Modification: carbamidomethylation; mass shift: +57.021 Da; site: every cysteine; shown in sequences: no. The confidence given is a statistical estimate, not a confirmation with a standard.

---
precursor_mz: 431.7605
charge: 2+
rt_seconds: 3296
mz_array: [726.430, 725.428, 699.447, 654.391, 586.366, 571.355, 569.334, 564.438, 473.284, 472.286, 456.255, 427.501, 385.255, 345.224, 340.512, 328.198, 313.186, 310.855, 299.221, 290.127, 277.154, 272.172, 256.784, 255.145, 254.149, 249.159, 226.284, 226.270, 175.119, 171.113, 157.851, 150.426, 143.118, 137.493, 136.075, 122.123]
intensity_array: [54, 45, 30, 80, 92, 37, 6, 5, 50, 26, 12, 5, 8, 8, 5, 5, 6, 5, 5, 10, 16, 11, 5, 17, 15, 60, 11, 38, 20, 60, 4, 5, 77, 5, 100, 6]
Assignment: YLLQAVR - 0.98
Modifications: none; Chemical formula: C40H67N11O10; Theoretical neutral mass: 861.5072 Da; Mass error: -0.9 ppm; Intensity explained: 57%; Cleavages seen: 5 of 6; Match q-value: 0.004; Protein's organism: Chlamydomonas reinhardtii; Residues whose order the peaks leave open: A5-V6
Marked peaks: 136.075 -> immonium Y, 143.118 -> int(AV-CO), 171.113 -> int(AV), 175.119 -> y1, 249.159 -> a2, 277.154 -> b2, 313.186 -> int(LQA), 328.198 -> y3-NH3, 345.224 -> y3, 456.255 -> y4-NH3, 473.284 -> y4, 569.334 -> y5-NH3, 586.366 -> y5, 699.447 -> y6

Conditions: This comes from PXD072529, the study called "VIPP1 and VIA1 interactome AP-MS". Species in the dataset: Synechocystis sp. PCC 6803 and Chlamydomonas reinhardtii. The sample: extract: co-immunoprecipitation eluate, in-gel trypsin digest. Enzyme used for proteolysis: trypsin. Precursors were fragmented using HCD.